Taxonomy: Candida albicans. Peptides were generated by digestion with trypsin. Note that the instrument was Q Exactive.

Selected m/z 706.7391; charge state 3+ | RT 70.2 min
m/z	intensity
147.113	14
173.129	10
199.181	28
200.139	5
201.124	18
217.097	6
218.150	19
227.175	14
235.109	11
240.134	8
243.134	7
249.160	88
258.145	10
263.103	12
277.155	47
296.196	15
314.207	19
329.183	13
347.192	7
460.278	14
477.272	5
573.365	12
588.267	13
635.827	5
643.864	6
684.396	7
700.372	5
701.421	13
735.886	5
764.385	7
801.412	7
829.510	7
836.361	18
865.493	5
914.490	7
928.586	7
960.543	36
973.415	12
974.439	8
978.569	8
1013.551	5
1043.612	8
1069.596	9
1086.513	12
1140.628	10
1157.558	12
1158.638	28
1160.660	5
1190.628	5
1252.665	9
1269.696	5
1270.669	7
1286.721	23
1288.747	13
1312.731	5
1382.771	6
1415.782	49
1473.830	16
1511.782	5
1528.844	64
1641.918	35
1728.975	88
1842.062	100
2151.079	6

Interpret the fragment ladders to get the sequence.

For the precursor at m/z 706.7391 in charge state 3+, the neutral mass is 2117.195 Da.

y ladder as read from the C-terminus, with water plus a proton (19.018) as the base:
y1 147.113: +128.095 = K
y2 218.150: +71.037 = A
y3 347.192: +129.042 = E
y4 460.278: +113.086 = L/I
y5 573.365: +113.087 = L/I
y6 701.421: +128.056 = Q
y7 829.510: +128.089 = K
y8 928.586: +99.076 = V
y9 1043.612: +115.026 = D
y10 1158.638: +115.026 = D
y11 1286.721: +128.083 = K
y12 1415.782: +129.061 = E
y? 1728.975: +313.193 = an unresolved gap
y? 1842.062: +113.087 = L/I
Intact peptide (MH+) less the final y ion: 276.14 = a gap consistent with L/I + Y

b ladder as read from the N-terminus, with a proton (1.007) as the base:
b2 277.155: +276.148 = a gap consistent with L/I + Y
b4 477.272: +200.117 = a gap consistent with L/I + S, or T + V
b? 1190.628: +713.356 = an unresolved gap

Between the cleavages of b 477.272 and y 1728.975, by the precursor mass: 87.04 = S
Between the cleavages of b 477.272 and y 1415.782, by the precursor mass: 226.16 = a gap consistent with L/I + L/I

The steps fix (276.148 Da)LS(226.16 Da)EKDDVKQLLEAK, where a mass stands for residues that they leave open. Read L as L or I.

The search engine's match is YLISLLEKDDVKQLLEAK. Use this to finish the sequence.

YL weighs 276.147, for the gap of 276.148.
LL weighs 226.168, for the gap of 226.16.
Whole peptide: calculated 2117.198 Da, measured 2117.195.

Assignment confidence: 99%
Identified fragments:
y1	147.113
internal LI-CO	199.181
y2-H2O	200.139
y2-NH3	201.124
y2	218.150
internal LI	227.175
internal EK-H2O	240.134
internal LE	243.134
a2	249.160
internal EK	258.145
b2	277.155
internal LIS-H2O	296.196
internal LIS	314.207
y3-H2O	329.183
y3	347.192
y4	460.278
b4	477.272
y5	573.365
y11²⁺	643.864
y6-NH3	684.396
y6	701.421
y7	829.510
y8	928.586
y9	1043.612
y10-H2O	1140.628
y10	1158.638
b10	1190.628
y11-NH3	1269.696
y11	1286.721
y12	1415.782
y13	1528.844
y15	1728.975
y16	1842.062